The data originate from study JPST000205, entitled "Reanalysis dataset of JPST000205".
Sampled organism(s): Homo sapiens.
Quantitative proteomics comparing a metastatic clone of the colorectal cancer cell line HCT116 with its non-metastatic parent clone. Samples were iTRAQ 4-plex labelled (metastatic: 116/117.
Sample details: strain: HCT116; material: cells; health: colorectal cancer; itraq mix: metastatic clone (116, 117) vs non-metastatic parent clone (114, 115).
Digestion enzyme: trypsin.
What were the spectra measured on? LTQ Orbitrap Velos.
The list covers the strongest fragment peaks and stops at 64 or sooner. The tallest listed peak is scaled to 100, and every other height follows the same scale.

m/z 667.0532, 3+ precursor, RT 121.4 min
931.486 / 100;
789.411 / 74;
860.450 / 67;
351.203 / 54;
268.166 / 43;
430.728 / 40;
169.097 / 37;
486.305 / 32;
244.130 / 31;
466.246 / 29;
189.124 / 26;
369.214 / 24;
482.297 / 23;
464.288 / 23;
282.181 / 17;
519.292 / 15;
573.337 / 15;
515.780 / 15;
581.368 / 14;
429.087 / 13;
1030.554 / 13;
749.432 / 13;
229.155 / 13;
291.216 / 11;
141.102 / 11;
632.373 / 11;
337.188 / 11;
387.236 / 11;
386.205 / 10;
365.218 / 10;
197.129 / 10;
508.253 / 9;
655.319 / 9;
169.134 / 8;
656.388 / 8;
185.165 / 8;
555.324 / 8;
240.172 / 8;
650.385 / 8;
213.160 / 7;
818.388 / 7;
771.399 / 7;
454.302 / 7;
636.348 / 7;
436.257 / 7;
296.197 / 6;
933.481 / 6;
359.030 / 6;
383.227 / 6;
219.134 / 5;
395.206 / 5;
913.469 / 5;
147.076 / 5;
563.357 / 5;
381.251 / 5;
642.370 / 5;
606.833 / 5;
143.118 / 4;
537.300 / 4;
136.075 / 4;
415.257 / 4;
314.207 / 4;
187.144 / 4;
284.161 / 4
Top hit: (itraq4)-IEVSTDAAVLSVPAVTLVA (highly likely)
Calculated mass: 1998.1371 Da | Error: +0.4 ppm | Backbone bonds with an ion: 8 of 18 | From protein: SPATS2-like protein (SPATS2L, Q9NUQ6) | Protein positions: 540-558 | Observed mass: 1998.138 Da | Residues the ladder does not order: I1-E2, T5-D6, L10-L17, V18-A19
Ions assigned: 189.124 -> y2 | 268.166 -> int VPA | 284.161 -> int SVP | 296.197 -> int VTL-H2O | 314.207 -> int VTL | 369.214 -> int PAVT | 387.236 -> b2 | 482.297 -> int PAVTL | 486.305 -> b3 | 555.324 -> b4-H2O | 573.337 -> b4 | 581.368 -> int PAVTLV | 771.399 -> b6-H2O | 789.411 -> b6 | 860.450 -> b7 | 913.469 -> b8-H2O | 931.486 -> b8 | 1030.554 -> b9